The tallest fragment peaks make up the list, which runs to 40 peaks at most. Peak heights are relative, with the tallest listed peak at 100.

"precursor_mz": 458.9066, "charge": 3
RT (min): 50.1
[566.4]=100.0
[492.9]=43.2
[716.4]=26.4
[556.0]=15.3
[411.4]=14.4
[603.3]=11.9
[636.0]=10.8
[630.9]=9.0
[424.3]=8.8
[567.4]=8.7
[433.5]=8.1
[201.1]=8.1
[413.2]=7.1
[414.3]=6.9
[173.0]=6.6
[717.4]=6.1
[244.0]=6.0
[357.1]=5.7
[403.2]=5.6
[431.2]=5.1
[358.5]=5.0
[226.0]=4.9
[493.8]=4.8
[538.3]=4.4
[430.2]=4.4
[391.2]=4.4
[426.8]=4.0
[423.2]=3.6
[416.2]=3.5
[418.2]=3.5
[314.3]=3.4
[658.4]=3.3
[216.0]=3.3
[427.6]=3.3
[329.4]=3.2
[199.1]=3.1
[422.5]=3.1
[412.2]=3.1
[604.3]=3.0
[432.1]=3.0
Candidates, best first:
#1 NEFYYELLKR: 99%
Modifications: none; Formula: C65H95N15O18; Monoisotopic mass: 1373.6980 Da; Mass error: +0.0 ppm; Bond coverage: 6 of 9; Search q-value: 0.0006; Protein match: Arginine N-methyltransferase (TCDM_01886, V5BT47); Organism: Trypanosoma cruzi
Explained peaks: 216.0: a2, 244.0: b2, 391.2: b3, 411.4: y6^2+, 416.2: y3, 492.9: y7^2+, 566.4: y8^2+, 630.9: y9^2+, 658.4: y5

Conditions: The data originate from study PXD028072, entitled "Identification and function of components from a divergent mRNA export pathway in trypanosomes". Species of origin: Trypanosoma cruzi Dm28c. The sample: strain: Dm28c; treatment: pull-down bait TcSub2. Protein cleavage by trypsin. MS instrument: LTQ Orbitrap XL ETD. Expect fragment mass errors of up to 0.5 m/z.